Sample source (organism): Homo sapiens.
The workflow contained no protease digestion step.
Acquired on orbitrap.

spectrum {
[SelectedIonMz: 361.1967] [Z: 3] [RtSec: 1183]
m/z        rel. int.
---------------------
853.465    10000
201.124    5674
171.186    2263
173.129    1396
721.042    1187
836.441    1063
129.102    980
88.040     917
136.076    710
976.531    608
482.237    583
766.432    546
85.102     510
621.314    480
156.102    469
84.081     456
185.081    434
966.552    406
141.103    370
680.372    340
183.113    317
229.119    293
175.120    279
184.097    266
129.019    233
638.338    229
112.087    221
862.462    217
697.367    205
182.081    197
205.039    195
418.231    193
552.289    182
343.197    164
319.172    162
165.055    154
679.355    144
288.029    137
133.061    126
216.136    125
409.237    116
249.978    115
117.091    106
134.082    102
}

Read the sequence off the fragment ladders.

The precursor has m/z 361.1967 and charge 3+, which gives a neutral mass of 1080.568 Da.

y series (read from the C-terminus; start 19.018, water plus a proton):
y1 175.120: +156.102 = R
y3 319.172: +144.052 = a gap that may be G + S (this step gives no order)
y4 482.237: +163.065 = Y
y5 638.338: +156.101 = R
y6 766.432: +128.094 = K
y7 853.465: +87.033 = S
y8 966.552: +113.087 = L/I
Step from the last y ion to MH+: 115.02 = D

Partial sequence: DLSKRY<gap 144.052>R. L stands for leucine or isoleucine, which have the same mass.

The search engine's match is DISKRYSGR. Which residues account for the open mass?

The gap of 144.052 is SG, calculated 144.053.
Its calculated mass is 1080.568 Da, and the precursor gives 1080.568.

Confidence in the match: very strong, 99%
Ion assignments: 175.120 y1 +R; 319.172 y3 +SG; 482.237 y4 +Y; 638.338 y5 +R; 766.432 y6 +K; 853.465 y7 +S; 966.552 y8 +I; 229.119 b2 +DI; 621.314 y5-NH3; 836.441 y7-NH3; 418.231 y7-H2O++; 88.040 a1; 201.124 a2; 216.136 internal-SK; 84.081 imm. K-NH3; 112.087 imm. R-NH3; 136.076 imm. Y